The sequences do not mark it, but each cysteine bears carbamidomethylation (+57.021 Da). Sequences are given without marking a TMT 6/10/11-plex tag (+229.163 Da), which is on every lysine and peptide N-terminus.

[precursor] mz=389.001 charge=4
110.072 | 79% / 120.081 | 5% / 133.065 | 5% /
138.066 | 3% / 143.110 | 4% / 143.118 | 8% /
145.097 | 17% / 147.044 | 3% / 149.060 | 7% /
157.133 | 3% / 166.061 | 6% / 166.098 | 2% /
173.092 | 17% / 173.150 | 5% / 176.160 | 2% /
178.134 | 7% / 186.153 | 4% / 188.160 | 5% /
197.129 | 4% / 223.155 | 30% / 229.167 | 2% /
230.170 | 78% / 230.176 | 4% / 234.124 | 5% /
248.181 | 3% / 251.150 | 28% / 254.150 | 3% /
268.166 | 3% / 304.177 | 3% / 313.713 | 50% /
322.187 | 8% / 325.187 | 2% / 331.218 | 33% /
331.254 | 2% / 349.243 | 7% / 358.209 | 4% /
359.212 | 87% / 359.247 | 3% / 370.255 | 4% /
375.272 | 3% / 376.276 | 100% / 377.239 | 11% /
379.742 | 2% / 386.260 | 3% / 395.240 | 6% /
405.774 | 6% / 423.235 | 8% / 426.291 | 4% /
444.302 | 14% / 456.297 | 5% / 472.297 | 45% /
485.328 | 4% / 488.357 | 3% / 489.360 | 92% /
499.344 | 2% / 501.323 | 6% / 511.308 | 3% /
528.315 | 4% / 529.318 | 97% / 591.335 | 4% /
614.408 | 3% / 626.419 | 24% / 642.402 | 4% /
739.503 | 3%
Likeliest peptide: ELGITALHIK, 99%
Chemical formula: C66[13C]8H127N15[15N]2O18
Explained intensity: 84%
Cleavages seen: 9 of 9
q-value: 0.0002
Source protein: Small ribosomal subunit protein uS11 (RPS14, P62263)
Location: 87-96
Measured neutral mass: 1551.975 Da
Order not fixed by the main ion series: none
Labelled peaks:
ion	m/z
imm. H	110.07
internal-TA-CO	145.10
internal-TA	173.09
internal-LH-CO	223.16
cleaved tag	230.17
internal-LH	251.15
y3^2	313.71
internal-ALH	322.19
a1	331.22
b1	359.21
y1-NH3	359.25
y4^2	370.26
y1	376.28
y5^2	405.77
internal-TALH	423.24
a2	444.30
y6^2	456.30
b2	472.30
y2	489.36
a3	501.32
b3-H2O	511.31
b3	529.32
a4	614.41
y3	626.42
b4	642.40
y4	739.50

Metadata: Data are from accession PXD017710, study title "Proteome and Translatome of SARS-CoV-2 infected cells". The biological source of the sample is Homo sapiens. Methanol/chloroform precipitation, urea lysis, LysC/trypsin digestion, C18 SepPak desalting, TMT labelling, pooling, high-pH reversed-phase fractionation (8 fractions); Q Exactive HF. Sample details: run type: fraction series; material: cells; fraction: 6. The protease here was trypsin. Fragmentation: HCD; instrument: Q Exactive HF.